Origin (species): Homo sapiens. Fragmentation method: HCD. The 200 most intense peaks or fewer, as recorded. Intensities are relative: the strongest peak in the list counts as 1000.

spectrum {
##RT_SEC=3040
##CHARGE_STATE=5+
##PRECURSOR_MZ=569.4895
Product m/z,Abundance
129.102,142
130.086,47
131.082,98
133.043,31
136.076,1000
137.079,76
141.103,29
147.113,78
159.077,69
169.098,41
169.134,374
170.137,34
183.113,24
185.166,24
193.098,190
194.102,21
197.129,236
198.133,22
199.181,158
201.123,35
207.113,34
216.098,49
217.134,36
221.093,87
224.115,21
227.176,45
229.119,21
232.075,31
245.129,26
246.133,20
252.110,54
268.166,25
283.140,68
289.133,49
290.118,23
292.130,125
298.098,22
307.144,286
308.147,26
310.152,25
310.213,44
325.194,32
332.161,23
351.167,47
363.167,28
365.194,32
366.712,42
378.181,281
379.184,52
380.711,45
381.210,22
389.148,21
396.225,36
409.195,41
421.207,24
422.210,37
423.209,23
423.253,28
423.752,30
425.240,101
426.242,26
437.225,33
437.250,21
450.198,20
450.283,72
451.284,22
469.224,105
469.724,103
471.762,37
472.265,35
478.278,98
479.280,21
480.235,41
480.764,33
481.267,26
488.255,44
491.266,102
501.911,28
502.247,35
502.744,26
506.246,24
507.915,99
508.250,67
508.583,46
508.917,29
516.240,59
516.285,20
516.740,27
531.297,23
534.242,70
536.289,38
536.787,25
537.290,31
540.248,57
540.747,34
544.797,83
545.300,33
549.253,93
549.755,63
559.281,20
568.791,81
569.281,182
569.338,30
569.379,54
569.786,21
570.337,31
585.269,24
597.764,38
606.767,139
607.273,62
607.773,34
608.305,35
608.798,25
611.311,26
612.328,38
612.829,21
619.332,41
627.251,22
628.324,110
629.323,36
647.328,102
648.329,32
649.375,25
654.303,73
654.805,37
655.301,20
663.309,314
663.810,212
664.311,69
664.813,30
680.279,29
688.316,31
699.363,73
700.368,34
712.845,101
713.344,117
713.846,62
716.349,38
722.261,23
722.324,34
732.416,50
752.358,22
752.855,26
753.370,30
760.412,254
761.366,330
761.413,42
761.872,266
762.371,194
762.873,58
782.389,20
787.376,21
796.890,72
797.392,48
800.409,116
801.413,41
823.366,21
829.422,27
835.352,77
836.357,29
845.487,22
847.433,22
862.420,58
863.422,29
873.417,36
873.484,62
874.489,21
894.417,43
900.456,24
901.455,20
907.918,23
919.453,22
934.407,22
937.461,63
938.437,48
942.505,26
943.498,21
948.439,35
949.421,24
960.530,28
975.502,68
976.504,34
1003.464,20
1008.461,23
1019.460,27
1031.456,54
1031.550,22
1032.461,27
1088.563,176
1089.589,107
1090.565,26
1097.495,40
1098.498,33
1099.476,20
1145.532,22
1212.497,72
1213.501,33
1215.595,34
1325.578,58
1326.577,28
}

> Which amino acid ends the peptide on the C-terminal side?
K = lysine.

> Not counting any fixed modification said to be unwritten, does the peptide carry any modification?
Yes, it has carbamidomethylation on C18 and carbamidomethylation on C25.

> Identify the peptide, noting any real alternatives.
{"ILNHPGQISAGYAPVLDC[+57.0215]HTAHIAC[+57.0215]K": "99%"}

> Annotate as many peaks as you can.
147.113 y1 +K | 307.144 y2 +C[+57.0215] | 378.181 y3 +A | 491.266 y4 +I | 628.324 y5 +H | 699.363 y6 +A | 800.409 y7 +T | 937.461 y8 +H | 1097.495 y9 +C[+57.0215] | 549.253 y9^2+ | 606.767 y10^2+ +D | 663.309 y11^2+ +L | 712.845 y12^2+ +V | 761.366 y13^2+ +P | 507.915 y13^3+ | 796.890 y14^2+ +A | 227.176 b2 +IL | 478.278 b4 +NH | 760.412 b7 +PGQ | 380.711 b7^2+ | 437.250 b8^2+ +I | 960.530 b9 +S | 480.764 b9^2+ | 516.285 b10^2+ +A | 544.797 b11^2+ +G | 129.102 y1-H2O | 130.086 y1-NH3 | 289.133 y2-H2O | 290.118 y2-NH3 | 919.453 y8-H2O | 540.248 y9-H2O^2+ | 597.764 y10-H2O^2+ | 654.303 y11-H2O^2+ | 752.358 y13-H2O^2+ | 752.855 y13-NH3^2+ | 471.762 b9-H2O^2+ | 536.289 b11-NH3^2+ | 199.181 a2 | 450.283 a4 | 732.416 a7 | 131.082 int. SA-CO | 141.103 int. AP-CO | 159.077 int. SA | 169.098 int. AP | 169.134 int. PV-CO | 183.113 int. IS-H2O | 193.098 int. GY-CO | 197.129 int. PV | 201.123 int. IS | 216.098 int. SAG | 221.093 int. GY | 224.115 int. NH-CO | 229.119 int. LD | 232.075 int. AC[+57.0215] | 252.110 int. NH | 268.166 int. APV | 283.140 int. PGQ | 292.130 int. AGY | 298.098 int. C[+57.0215]H | 310.152 int. HTA | 310.213 int. PVL | 332.161 int. YAP | 363.167 int. AGYA | 365.194 int. LNH | 389.148 int. LDC[+57.0215] | 396.225 int. PGQI | 425.240 int. PVLD | 585.269 int. PVLDC[+57.0215] | 133.043 imm(C(cam)) | 136.076 imm(Y) | 137.079 imm(Y) isotope | 170.137 int. PV-CO isotope | 194.102 int. GY-CO isotope | 198.133 int. PV isotope | 308.147 y2 isotope | 379.184 y3 isotope | 381.210 b7^2+ isotope | 426.242 int. PVLD isotope | 451.284 a4 isotope | 472.265 b9-H2O^2+ isotope | 479.280 b4 isotope | 481.267 b9^2+ isotope | 508.250 y13^3+ isotope | 508.583 y13^3+ 2nd isotope | 508.917 y13^3+ 3rd isotope | 536.787 b11-NH3^2+ isotope | 537.290 b11-NH3^2+ 2nd isotope | 540.747 y9-H2O^2+ isotope | 545.300 b11^2+ isotope | 549.755 y9^2+ isotope | 607.273 y10^2+ isotope | 607.773 y10^2+ 2nd isotope | 629.323 y5 isotope | 654.805 y11-H2O^2+ isotope | 655.301 y11-H2O^2+ 2nd isotope | 663.810 y11^2+ isotope | 664.311 y11^2+ 2nd isotope | 664.813 y11^2+ 3rd isotope | 700.368 y6 isotope | 713.344 y12^2+ isotope | 713.846 y12^2+ 2nd isotope | 761.413 b7 isotope | 761.872 y13^2+ isotope | 762.371 y13^2+ 2nd isotope | 762.873 y13^2+ 3rd isotope | 797.392 y14^2+ isotope | 801.413 y7 isotope | 1098.498 y9 isotope

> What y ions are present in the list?
y1, y2, y3, y4, y5, y6, y7, y8, y9, y10, y11, y12, y13 and y14.

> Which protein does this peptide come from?
Elongation factor 1-alpha 1 (EEF1A1, P68104), residues 346 to 371.

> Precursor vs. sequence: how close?
The theoretical m/z is 569.4874, which gives an error of +3.7 ppm.